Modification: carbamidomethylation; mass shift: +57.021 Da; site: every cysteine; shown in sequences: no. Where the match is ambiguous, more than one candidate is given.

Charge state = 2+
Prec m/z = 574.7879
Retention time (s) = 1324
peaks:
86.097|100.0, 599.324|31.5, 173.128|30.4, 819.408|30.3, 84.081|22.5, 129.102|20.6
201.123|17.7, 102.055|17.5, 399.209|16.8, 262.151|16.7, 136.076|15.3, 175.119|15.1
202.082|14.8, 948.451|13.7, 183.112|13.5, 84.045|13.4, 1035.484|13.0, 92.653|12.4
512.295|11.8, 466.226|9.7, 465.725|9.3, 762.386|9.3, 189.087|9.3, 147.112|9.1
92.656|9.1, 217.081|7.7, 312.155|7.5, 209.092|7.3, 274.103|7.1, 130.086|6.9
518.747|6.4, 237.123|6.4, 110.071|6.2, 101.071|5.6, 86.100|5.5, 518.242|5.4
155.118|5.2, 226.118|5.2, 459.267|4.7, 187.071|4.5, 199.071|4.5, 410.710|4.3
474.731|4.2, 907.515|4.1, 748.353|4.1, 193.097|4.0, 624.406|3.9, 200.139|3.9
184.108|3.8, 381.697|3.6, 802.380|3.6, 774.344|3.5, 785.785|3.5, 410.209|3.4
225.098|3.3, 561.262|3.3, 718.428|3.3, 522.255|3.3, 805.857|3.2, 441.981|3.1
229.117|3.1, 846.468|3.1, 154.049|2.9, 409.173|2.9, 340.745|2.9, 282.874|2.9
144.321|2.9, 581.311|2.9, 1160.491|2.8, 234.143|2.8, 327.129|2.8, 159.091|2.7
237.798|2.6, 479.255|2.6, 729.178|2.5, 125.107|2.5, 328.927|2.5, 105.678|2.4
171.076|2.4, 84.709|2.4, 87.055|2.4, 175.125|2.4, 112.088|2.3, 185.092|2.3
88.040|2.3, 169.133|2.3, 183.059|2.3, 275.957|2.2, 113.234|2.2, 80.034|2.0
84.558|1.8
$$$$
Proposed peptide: LSEGYSIHSR
ID confidence: 0.99
Modifications: none | Calculated mass: 1147.5622 Da | Error: -0.8 ppm | Explained intensity: 64% | Backbone bonds with an ion: 9 of 9 | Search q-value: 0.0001 | From protein: Proteasome subunit beta (PSMB1, A0A671U3W2) | Protein's organism: Sparus aurata | Measured neutral mass: 1147.561 Da | Residues whose order the peaks leave open: none
Assignments: imm(E-H2O) 84.05; imm(L/I) 86.10; imm(E) 102.06; imm(H) 110.07; imm(R-NH3) 112.09; imm(Y) 136.08; a2 173.13; y1 175.12; b2-H2O 183.11; internal EG 187.07; internal SE-CO 189.09; internal SE-H2O 199.07; b2 201.12; internal SE 217.08; internal HS 225.10; y2 262.15; internal SEG 274.10; b3-H2O 312.16; y6^2+ 381.70; y3 399.21; y7^2+ 410.21; y8-H2O^2+ 465.73; y8-H2O^2+ 13C 466.23; y8^2+ 474.73; y4 512.30; y9^2+ 518.24; y9^2+ 13C 518.75; y5-H2O 581.31; y5 599.32; y6 762.39; y7-NH3 802.38; y7 819.41; y8 948.45; y9 1035.48

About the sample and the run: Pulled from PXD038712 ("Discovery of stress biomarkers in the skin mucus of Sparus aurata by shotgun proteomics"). The material is from Sparus aurata. Sample conditions: material: skin mucus; treatment: hypoxia. Protease: trypsin. The instrument was Q Exactive.